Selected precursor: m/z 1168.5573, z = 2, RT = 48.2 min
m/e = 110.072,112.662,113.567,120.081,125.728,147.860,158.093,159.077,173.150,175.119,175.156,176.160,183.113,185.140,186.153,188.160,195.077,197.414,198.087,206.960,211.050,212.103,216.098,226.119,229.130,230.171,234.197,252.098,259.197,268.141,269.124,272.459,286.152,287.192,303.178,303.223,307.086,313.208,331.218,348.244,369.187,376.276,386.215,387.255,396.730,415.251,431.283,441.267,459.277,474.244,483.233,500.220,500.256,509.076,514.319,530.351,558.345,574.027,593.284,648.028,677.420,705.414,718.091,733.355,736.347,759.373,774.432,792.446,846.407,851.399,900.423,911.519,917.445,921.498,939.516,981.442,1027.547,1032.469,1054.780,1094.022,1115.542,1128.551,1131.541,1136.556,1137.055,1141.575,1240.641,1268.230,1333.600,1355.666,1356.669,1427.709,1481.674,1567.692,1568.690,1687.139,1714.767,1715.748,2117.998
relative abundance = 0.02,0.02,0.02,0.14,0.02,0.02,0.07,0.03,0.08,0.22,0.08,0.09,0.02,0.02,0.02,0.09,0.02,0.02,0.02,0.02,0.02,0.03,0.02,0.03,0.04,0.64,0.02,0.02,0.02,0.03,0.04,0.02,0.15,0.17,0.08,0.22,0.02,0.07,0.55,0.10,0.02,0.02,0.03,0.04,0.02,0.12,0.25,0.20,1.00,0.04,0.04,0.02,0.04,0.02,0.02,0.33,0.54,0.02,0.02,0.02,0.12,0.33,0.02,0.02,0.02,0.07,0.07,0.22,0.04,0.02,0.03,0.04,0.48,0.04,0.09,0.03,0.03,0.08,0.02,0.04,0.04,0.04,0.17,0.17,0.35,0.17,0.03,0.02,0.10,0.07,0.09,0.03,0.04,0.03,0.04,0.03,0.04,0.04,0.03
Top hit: [TMT6plex]-TQVFSFSDVDASSATNM[Oxidation]QR
Assignment confidence: 99%
Modifications: a TMT 6/10/11-plex tag on the N-terminus and oxidation on M17 | Error: +2.0 ppm | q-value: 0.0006 | Observed mass: 2335.100 Da | Order not shown by the fragments: S7-D8, A11-S13, A14-M17
Explained peaks: 175.12 (y1+) | 303.18 (y2+) | 736.35 (y6+) | 981.44 (y9+) | 331.22 (b1+) | 459.28 (b2+) | 558.35 (b3+) | 705.41 (b4+) | 792.45 (b5+) | 939.52 (b6+) | 1141.58 (b8+) | 1240.64 (b9+) | 1355.67 (b10+) | 158.09 (y1-NH3+) | 286.15 (y2-NH3+) | 386.22 (y3-CH4SO+) | 500.26 (y4-CH4SO+) | 759.37 (y7-CH4SO+) | 846.41 (y8-CH4SO+) | 917.45 (y9-CH4SO+) | 1032.47 (y10-CH4SO+) | 1131.54 (y11-CH4SO+) | 1333.60 (y13-CH4SO+) | 1567.69 (y15-CH4SO+) | 1714.77 (y16-CH4SO+) | 441.27 (b2-H2O+) | 774.43 (b5-H2O+) | 921.50 (b6-H2O+) | 303.22 (a1+) | 431.28 (a2+) | 530.35 (a3+) | 677.42 (a4+) | 911.52 (a6+) | 1136.56 (p-CH4SO++) | 159.08 (int(AS)) | 198.09 (int(TN-H2O)) | 216.10 (int(TN)) | 120.08 (immonium F) | 230.17 (whole tag) | 1137.06 (p-CH4SO++ iso1) | 1356.67 (b10+ iso1) | 1568.69 (y15-CH4SO+ iso1)

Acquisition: The biological source of the sample is Mus musculus. Sample details: strain: C57BL/6 background; material: tibialis anterior muscle; health: mixed: healthy and Duchenne muscular dystrophy models; multiplexed genotypes: wild type, mdx, mdx52 (3 mice each); fraction: IEF fraction 24. Enzyme used for proteolysis: trypsin. Instrument and fragmentation method: Q Exactive, HCD.